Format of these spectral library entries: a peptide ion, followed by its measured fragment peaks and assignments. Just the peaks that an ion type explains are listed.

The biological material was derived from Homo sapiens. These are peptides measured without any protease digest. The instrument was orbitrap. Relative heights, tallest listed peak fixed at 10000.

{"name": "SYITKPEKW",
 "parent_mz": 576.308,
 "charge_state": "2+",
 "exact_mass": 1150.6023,
 "ions": [[223.108, 10000, "a2"], [136.076, 5542, "immonium Y"], [559.288, 4485, "y4"], [355.198, 3416, "internal KPE"], [251.103, 2681, "b2"], [788.431, 1932, "y6"], [901.515, 1803, "y7"], [333.192, 1620, "y2"], [687.383, 1231, "y5"], [159.092, 1200, "immonium W"], [364.187, 839, "b3"], [205.097, 670, "y1"], [483.293, 524, "internal KPEK"], [541.277, 397, "y4-H2O"], [337.187, 385, "internal KPE-H2O"], [465.234, 308, "b4"], [447.224, 265, "b4-H2O"], [462.236, 250, "y3"], [316.166, 203, "y2-NH3"]]}
Confidence in the match: 99%

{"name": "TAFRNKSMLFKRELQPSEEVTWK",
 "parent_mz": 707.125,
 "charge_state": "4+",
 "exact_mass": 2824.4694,
 "ions": [[1851.004, 10000, "b15"], [2293.177, 9937, "b19"], [159.092, 6084, "immonium W"], [975.476, 5093, "y8"], [2164.140, 4622, "b18"], [1823.007, 3628, "a15"], [129.102, 3589, "y1-H2O"], [805.434, 3489, "b7"], [2265.192, 2996, "a19"], [333.192, 2988, "y2"], [145.098, 2981, "a2"], [147.113, 2517, "y1"], [787.421, 2233, "b7-H2O"], [120.081, 2216, "immonium F"], [936.473, 2180, "b8"], [1776.929, 2179, "y14"], [434.240, 2125, "y3"], [1832.979, 1908, "b15-H2O"], [1021.562, 1890, "a9"], [718.400, 1885, "b6"], [2017.089, 1833, "b17-H2O"], [130.086, 1814, "y1-NH3"], [878.422, 1746, "y7"], [617.672, 1443, "b15+++"], [926.006, 1438, "b15++"], [546.314, 1311, "internal FRNK"], [443.177, 1306, "internal PSEE"], [173.092, 1183, "b2"], [1629.859, 922, "y13"], [288.135, 888, "internal TW"], [2021.048, 875, "y16"], [1196.624, 865, "b10"], [1138.580, 861, "b19-NH3++"], [662.351, 853, "y5"], [853.468, 840, "b14-NH3++"], [260.139, 811, "internal TW-CO"], [2146.113, 740, "b18-H2O"], [316.166, 732, "y2-NH3"], [533.308, 718, "y4"], [908.478, 708, "a8"], [2035.091, 700, "b17"], [2136.126, 657, "a18"], [791.393, 656, "y6"], [590.303, 635, "b5"], [1179.604, 580, "b10-NH3"], [185.092, 571, "internal PS"], [542.246, 558, "internal PSEEV"], [201.123, 487, "internal VT"], [157.097, 477, "internal PS-CO"], [1238.135, 450, "b21-H2O++"], [650.022, 443, "b16+++"], [346.124, 425, "internal SEE"], [1049.553, 399, "b9"], [314.136, 385, "internal PSE"], [643.292, 381, "internal PSEEVT"], [296.124, 355, "internal PSE-H2O"]]}
Confidence in the match: 99%

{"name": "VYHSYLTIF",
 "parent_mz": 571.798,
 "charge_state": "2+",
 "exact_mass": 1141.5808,
 "ions": [[120.081, 10000, "immonium F"], [136.076, 5811, "immonium Y"], [110.071, 4172, "immonium H"], [166.086, 4165, "y1"], [400.197, 2561, "b3"], [632.282, 1855, "b5-H2O"], [846.410, 1750, "b7-H2O"], [487.230, 1471, "b4"], [225.098, 1143, "internal HS"], [650.292, 807, "b5"], [763.378, 756, "b6"], [469.219, 750, "b4-H2O"], [187.144, 729, "internal LT-CO"], [235.144, 632, "a2"], [388.161, 615, "internal YHS"], [279.171, 571, "y2"], [301.130, 555, "internal YH"], [215.139, 475, "internal LT"], [370.152, 409, "internal YHS-H2O"], [622.298, 399, "a5"], [251.103, 388, "internal SY"], [501.245, 380, "internal HSYL"], [197.128, 369, "internal LT-H2O"], [745.366, 363, "b6-H2O"], [223.108, 307, "internal SY-CO"], [551.225, 296, "internal YHSY"], [459.235, 295, "a4"], [263.139, 197, "b2"]]}
Confidence in the match: 99%

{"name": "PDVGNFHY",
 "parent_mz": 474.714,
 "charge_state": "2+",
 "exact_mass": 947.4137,
 "ions": [[110.071, 10000, "immonium H"], [319.140, 5503, "y2"], [213.087, 5215, "b2"], [185.092, 3542, "a2"], [637.273, 2389, "y5"], [120.081, 2086, "immonium F"], [136.076, 2006, "immonium Y"], [285.135, 1143, "internal FH"], [736.342, 1111, "y6"], [851.368, 1066, "y7"], [301.130, 775, "y2-H2O"], [386.167, 764, "internal DVGN"], [187.108, 726, "internal DV-CO"], [215.103, 707, "internal DV"], [466.210, 551, "y3"], [456.199, 531, "internal GNFH"], [312.156, 526, "b3"], [602.292, 503, "a6"], [257.140, 497, "internal FH-CO"], [580.251, 489, "y4"], [483.220, 486, "b5"], [284.161, 472, "a3"], [834.339, 465, "y7-NH3"], [271.140, 464, "internal VGN"], [369.177, 446, "b4"], [630.290, 328, "b6"]]}
Confidence in the match: 99%

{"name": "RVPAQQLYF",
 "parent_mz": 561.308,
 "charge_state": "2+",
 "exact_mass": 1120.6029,
 "ions": [[136.076, 10000, "immonium Y"], [120.081, 5181, "immonium F"], [765.474, 2615, "a7"], [680.381, 2393, "b6"], [552.324, 1658, "b5"], [652.390, 1151, "a6"], [166.086, 948, "y1"], [793.470, 800, "b7"], [424.266, 796, "b4"], [228.182, 431, "a2"], [256.177, 378, "b2"], [239.150, 356, "b2-NH3"], [524.332, 224, "a5"], [329.150, 199, "y2"]]}
Confidence in the match: 95%